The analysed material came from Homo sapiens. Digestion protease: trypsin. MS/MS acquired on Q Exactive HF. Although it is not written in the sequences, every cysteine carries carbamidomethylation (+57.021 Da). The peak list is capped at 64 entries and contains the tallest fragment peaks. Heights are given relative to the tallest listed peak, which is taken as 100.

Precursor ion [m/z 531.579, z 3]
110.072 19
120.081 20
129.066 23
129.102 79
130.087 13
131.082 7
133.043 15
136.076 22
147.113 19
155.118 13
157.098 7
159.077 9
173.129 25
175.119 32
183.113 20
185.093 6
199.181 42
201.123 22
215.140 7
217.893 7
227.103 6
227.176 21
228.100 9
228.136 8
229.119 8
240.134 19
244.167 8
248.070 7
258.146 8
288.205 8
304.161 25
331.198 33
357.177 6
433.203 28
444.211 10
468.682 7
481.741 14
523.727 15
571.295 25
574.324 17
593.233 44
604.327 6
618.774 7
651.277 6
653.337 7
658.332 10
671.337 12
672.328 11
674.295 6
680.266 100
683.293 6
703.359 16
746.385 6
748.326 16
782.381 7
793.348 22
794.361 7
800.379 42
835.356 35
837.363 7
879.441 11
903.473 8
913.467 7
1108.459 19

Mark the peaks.
175.119 y1 +R, 304.161 y2 +E, 433.203 y3 +E, 593.233 y4 +C, 680.266 y5 +S, 793.348 y6 +L, 1108.459 y9 +GEE, 618.774 y10²⁺ +K, 683.293 y11²⁺ +E, 129.066 b2 +GA, 228.136 b3 +V, 357.177 b4 +E, 671.337 b7 +KGE, 800.379 b8 +E, 913.467 b9 +L, 674.295 y11-H2O²⁺, 653.337 b7-H2O, 782.381 b8-H2O, 444.211 int. EKGE, 133.043 imm C(cam)

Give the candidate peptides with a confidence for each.
- GAVEKGEELSCEER - 99%

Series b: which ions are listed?
b2, b3, b4, b7, b8 and b9.